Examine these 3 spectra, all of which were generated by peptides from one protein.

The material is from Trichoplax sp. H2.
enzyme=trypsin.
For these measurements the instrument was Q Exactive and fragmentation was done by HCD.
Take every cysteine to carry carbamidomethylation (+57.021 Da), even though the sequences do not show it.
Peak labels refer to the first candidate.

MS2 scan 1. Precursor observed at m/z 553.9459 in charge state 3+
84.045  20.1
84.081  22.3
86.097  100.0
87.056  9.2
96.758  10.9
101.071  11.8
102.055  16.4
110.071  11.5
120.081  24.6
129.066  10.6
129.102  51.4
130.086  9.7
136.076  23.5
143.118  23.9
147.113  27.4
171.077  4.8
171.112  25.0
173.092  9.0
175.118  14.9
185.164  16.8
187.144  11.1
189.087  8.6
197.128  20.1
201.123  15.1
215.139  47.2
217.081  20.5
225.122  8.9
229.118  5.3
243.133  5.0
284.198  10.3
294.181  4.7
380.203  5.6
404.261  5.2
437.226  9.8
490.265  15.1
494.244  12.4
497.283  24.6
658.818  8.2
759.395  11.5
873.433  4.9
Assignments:
147.113  y1
404.261  y3
759.395  y6
380.203  y6^2
873.433  y8
437.226  y8^2
494.244  y9^2
658.818  y12^2
243.133  b2
129.102  y1-H2O
130.086  y1-NH3
225.122  b2-H2O
102.055  a1
215.139  a2
84.045  immonium E-H2O
84.081  immonium K-NH3
86.097  immonium L/I
87.056  immonium N
Possible peptides:
1. ELTDTLNGGPEETRK (confident)

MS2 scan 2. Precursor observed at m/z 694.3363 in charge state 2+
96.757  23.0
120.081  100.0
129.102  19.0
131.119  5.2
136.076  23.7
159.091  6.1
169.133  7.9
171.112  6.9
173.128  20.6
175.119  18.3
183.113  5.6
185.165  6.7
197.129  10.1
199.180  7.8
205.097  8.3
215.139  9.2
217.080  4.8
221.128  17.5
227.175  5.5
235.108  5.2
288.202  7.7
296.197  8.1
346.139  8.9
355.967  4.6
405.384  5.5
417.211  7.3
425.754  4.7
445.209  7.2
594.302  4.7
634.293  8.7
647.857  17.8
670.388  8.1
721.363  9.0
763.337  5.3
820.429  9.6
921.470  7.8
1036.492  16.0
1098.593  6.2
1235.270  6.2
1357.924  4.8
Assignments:
175.119  y1
288.202  y2
721.363  y6
820.429  y7
921.470  y8
1036.492  y9
205.097  b2
120.081  immonium F
Possible peptides:
1. FGFDTVDNGFLR (confident)

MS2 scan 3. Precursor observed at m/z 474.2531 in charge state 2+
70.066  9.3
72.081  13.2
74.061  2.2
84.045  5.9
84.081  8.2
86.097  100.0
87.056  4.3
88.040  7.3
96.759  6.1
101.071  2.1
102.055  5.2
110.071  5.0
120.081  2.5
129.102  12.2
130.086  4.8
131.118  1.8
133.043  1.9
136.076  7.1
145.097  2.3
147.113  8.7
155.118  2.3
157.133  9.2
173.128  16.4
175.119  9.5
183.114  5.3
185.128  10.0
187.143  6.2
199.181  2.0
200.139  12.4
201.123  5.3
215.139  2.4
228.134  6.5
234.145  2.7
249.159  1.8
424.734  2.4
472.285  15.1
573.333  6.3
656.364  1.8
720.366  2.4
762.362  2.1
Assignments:
175.119  y1
472.285  y4
573.333  y5
720.366  y6
228.134  b2
200.139  a2
173.128  int. SL-CO
183.114  int. SL-H2O
201.123  int. SL
70.066  immonium P
74.061  immonium T
86.097  immonium L/I
87.056  immonium N
Possible peptides:
1. LNM(ox)TPSLR (probable)

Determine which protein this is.
Acyl-coenzyme A oxidase (TRIADDRAFT_64114, B3S2B5, Trichoplax adhaerens).

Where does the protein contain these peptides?
ELTDTLNGGPEETRK (18-32), FGFDTVDNGFLR (231-242), LNMTPSLR (486-493).

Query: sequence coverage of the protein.
The coverage comes to 35 of 603 residues, or 6%.